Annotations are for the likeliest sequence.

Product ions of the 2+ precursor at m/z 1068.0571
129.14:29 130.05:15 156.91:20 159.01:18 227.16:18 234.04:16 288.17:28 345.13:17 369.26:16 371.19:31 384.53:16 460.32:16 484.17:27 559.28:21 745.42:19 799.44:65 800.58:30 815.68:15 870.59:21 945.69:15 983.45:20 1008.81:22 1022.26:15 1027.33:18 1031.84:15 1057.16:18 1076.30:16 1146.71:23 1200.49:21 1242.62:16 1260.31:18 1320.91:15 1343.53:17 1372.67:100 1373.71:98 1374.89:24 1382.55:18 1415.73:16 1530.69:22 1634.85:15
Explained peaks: {"234.04": "y2", "460.32": "y4", "799.44": "y7", "870.59": "y8", "983.45": "y9", "1146.71": "y10", "1372.67": "y12", "1530.69": "y14", "288.17": "b2", "129.14": "y1-H2O", "371.19": "b3-H2O", "484.17": "b4-H2O", "745.42": "b7-H2O", "1415.73": "b13-H2O", "159.01": "immonium W", "800.58": "y7 isotope", "1373.71": "y12 isotope"}
Call: TWTLCGTPEYLAPEIILSK
Match probability: 0.99
Not ruled out: none found
Mods: none
Chemical formula: C99H155N21O29S
Calculated monoisotopic mass: 2134.1020 Da
Error: -1.1 ppm
Share of listed intensity explained: 59%
Bond coverage: 9 of 18
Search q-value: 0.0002
Neutral mass: 2134.100 Da
Stretches of unproven order: T1-W2, T3-C5, G6-T7, P8-E9, P13-I15, S18-K19

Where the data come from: The sample is from Mus musculus. Conditions of this sample: strain: Swiss; material: brain synaptic membrane fraction; time: postnatal day 15. Cleaved with trypsin. The mass spectrometer used was Orbitrap Fusion, with HCD as the fragmentation method. Fragment masses are of low resolution, good to about 0.5 m/z.